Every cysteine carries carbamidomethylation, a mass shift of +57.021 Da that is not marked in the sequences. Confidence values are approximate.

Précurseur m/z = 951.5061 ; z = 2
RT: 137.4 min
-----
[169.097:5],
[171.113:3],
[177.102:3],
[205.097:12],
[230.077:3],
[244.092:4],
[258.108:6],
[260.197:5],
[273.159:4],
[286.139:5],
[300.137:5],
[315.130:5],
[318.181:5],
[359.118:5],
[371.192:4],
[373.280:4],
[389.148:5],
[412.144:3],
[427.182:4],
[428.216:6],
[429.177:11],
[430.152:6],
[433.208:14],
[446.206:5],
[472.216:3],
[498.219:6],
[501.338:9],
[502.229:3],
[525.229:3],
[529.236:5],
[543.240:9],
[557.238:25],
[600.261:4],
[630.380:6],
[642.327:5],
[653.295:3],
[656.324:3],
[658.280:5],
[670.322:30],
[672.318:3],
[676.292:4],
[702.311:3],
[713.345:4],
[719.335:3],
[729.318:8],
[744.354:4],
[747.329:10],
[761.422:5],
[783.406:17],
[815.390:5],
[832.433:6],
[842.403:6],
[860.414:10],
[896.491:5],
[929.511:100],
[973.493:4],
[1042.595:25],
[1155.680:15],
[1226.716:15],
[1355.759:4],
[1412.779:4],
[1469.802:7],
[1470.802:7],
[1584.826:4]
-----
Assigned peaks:
- 260.197: y_2
- 373.280: y_3
- 501.338: y_4
- 630.380: y_5
- 761.422: y_6
- 929.511: y_8
- 1042.595: y_9
- 1155.680: y_10
- 1226.716: y_11
- 1355.759: y_12
- 1412.779: y_13
- 1469.802: y_14
- 1584.826: y_15
- 205.097: b_2
- 318.181: b_3
- 433.208: b_4
- 676.292: b_7
- 747.329: b_8
- 860.414: b_9
- 973.493: b_10
- 472.216: b_5-H2O
- 529.236: b_6-H2O
- 658.280: b_7-H2O
- 729.318: b_8-H2O
- 842.403: b_9-H2O
- 177.102: a_2
- 719.335: a_8
- 169.097: int(PA)
- 171.113: int(GL)
- 230.077: int(DGG)
- 244.092: int(GGE)
- 258.108: int(EQ)
- 286.139: int(GLD)
- 300.137: int(PAM)
- 315.130: int(GGEA)
- 359.118: int(DGGE)
- 371.192: int(EQI)
- 389.148: int(MEQ)
- 429.177: int(PAME)
- 502.229: int(MEQI)
- 557.238: int(PAMEQ)
- 670.322: int(PAMEQI)
- 1470.802: y_14 13C
Sequences that fit: {"FGLDGGEALIPAMEQIIK": 0.99}
Chemical formula: C86H140N20O26S
Monoisotopic mass: 1900.9968 Da
Error: +0.4 ppm
Intensity explained: 79%
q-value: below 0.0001
From protein: 2-oxoglutarate dehydrogenase E1 component (sucA, Q5LXC7)
Residues: 260-277
Species: Ruegeria pomeroyi
Measured neutral mass: 1900.998 Da
Stretches of unproven order: F1-G2, P11-A12, I17-K18

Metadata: Species listed for the study: Alteromonas macleodii and Ruegeria pomeroyi DSS-3. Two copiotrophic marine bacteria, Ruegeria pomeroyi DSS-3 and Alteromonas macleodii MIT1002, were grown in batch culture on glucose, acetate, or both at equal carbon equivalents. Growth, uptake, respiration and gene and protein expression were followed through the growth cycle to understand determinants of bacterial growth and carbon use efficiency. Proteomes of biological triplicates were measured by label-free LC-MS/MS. Sample details: strain: DSS-3; material: cells; medium: glucose + acetate. Proteins were proteolysed with trypsin. Acquired on Orbitrap Fusion.